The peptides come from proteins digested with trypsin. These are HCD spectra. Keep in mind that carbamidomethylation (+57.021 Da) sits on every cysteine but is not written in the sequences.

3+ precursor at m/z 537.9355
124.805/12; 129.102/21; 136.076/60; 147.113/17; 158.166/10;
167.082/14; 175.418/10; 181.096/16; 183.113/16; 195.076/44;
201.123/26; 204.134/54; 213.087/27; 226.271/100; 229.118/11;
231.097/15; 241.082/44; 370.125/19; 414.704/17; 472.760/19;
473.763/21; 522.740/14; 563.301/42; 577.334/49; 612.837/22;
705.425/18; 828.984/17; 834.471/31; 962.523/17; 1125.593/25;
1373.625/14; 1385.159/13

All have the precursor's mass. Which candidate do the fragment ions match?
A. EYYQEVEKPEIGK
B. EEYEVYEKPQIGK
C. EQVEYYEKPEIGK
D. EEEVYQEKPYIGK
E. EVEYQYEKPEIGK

D
Ion types: b and y; matched: 2 for A, 3 for B, 2 for C, 9 for D and 3 for E.

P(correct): 99%
Labelled peaks: 129.102 [y1-H2O]; 136.076 [Y immonium]; 147.113 [y1]; 201.123 [int. EV-CO]; 204.134 [y2]; 229.118 [int. EV]; 231.097 [a2]; 241.082 [b2-H2O]; 370.125 [b3-H2O]; 472.760 [y8-H2O²⁺]; 563.301 [y9²⁺]; 577.334 [y5]; 612.837 [y10²⁺]; 705.425 [y6]; 834.471 [y7]; 962.523 [y8]; 1125.593 [y9]